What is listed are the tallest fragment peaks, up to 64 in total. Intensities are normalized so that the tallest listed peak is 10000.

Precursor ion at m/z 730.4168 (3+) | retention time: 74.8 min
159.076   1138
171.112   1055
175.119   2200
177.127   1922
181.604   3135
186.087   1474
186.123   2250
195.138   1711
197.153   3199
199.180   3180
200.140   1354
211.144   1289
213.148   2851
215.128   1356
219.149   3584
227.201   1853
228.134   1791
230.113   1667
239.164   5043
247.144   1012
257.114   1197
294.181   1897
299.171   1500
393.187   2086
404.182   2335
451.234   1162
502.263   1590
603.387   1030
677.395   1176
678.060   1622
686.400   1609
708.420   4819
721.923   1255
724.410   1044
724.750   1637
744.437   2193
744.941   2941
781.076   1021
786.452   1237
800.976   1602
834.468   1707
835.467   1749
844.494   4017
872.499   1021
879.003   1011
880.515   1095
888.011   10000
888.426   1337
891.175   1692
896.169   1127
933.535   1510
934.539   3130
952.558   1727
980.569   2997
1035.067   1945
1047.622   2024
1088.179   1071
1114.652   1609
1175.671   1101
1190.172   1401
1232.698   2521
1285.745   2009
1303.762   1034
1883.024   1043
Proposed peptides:
* TGAGKSSLTLALFRIIEAAGGR - 0.90
Formula: C96H165N29O29; Precursor mass error: -1.9 ppm; Matched intensity: 29%; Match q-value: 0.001; Source protein: ABC-type glutathione-S-conjugate transporter (MRP, Q7KTC0); Protein's organism: Drosophila melanogaster; Measured neutral mass: 2188.229 Da
Fragment matches:
159.076   1138 = b2
171.112   1055 = none
175.119   2200 = y1
177.127   1922 = none
181.604   3135 = none
186.087   1474 = int GAG
186.123   2250 = none
195.138   1711 = none
197.153   3199 = none
199.180   3180 = none
200.140   1354 = none
211.144   1289 = none
213.148   2851 = none
215.128   1356 = none
219.149   3584 = none
227.201   1853 = none
228.134   1791 = none
230.113   1667 = b3
239.164   5043 = none
247.144   1012 = none
257.114   1197 = none
294.181   1897 = none
299.171   1500 = none
393.187   2086 = none
404.182   2335 = none
451.234   1162 = none
502.263   1590 = b6
603.387   1030 = none
677.395   1176 = none
678.060   1622 = none
686.400   1609 = none
708.420   4819 = none
721.923   1255 = none
724.410   1044 = parent-H2O+++
724.750   1637 = parent-H2O+++ isotope
744.437   2193 = y14++
744.941   2941 = y14++ isotope
781.076   1021 = none
786.452   1237 = y8
800.976   1602 = y15++
834.468   1707 = none
835.467   1749 = none
844.494   4017 = y16++
872.499   1021 = none
879.003   1011 = y17-H2O++
880.515   1095 = none
888.011   10000 = y17++
888.426   1337 = none
891.175   1692 = none
896.169   1127 = none
933.535   1510 = none
934.539   3130 = none
952.558   1727 = none
980.569   2997 = y19++
1035.067   1945 = none
1047.622   2024 = none
1088.179   1071 = none
1114.652   1609 = none
1175.671   1101 = none
1190.172   1401 = none
1232.698   2521 = none
1285.745   2009 = none
1303.762   1034 = none
1883.024   1043 = none

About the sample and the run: Source species: Drosophila melanogaster. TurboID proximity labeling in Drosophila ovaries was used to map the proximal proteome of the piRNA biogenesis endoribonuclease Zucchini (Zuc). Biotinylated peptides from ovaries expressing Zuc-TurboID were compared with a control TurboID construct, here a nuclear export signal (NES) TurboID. Sample details: material: ovary; extract: streptavidin-enriched biotinylated peptides. Protease: trypsin. Run on Orbitrap Eclipse, fragmented with HCD.